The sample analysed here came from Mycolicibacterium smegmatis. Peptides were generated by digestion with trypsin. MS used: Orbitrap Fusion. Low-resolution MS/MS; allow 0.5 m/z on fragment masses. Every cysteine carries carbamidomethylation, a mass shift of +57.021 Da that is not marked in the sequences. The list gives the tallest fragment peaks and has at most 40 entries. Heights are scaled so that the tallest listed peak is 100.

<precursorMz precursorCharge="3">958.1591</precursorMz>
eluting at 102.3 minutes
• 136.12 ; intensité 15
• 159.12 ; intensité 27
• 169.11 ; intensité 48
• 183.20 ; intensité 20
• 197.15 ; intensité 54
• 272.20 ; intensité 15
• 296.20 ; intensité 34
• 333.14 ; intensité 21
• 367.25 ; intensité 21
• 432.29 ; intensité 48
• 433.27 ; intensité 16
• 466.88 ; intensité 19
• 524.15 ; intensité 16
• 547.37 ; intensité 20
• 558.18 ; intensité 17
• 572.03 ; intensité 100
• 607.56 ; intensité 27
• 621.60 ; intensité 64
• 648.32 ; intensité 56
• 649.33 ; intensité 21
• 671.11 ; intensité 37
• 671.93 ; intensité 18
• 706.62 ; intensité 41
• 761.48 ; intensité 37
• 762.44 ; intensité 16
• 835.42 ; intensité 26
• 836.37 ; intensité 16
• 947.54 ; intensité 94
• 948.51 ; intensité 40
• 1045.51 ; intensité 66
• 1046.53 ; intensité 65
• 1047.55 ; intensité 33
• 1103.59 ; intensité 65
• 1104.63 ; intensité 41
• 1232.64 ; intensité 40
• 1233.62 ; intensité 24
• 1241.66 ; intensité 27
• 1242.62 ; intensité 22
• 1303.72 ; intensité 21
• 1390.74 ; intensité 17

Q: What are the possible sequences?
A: YVAHNYSPLPVVAASAEGVWITDVTGR (0.99)

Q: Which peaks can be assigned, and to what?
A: 136.12 immonium Y | 159.12 immonium W | 333.14 y3 | 432.29 y4 | 433.27 y4+i | 466.88 b8^2 | 547.37 y5 | 572.03 b10^2 | 621.60 b11^2 | 648.32 y6 | 649.33 y6+i | 671.11 b12^2 | 706.62 b13^2 | 761.48 y7 | 762.44 y7+i | 835.42 b7 | 836.37 b7+i | 947.54 y8 | 948.51 y8+i | 1045.51 b9 | 1046.53 y9 | 1047.55 y9+i | 1103.59 y10 | 1104.63 y10+i | 1232.64 y11 | 1233.62 y11+i | 1241.66 b11 | 1242.62 b11+i | 1303.72 y12 | 1390.74 y13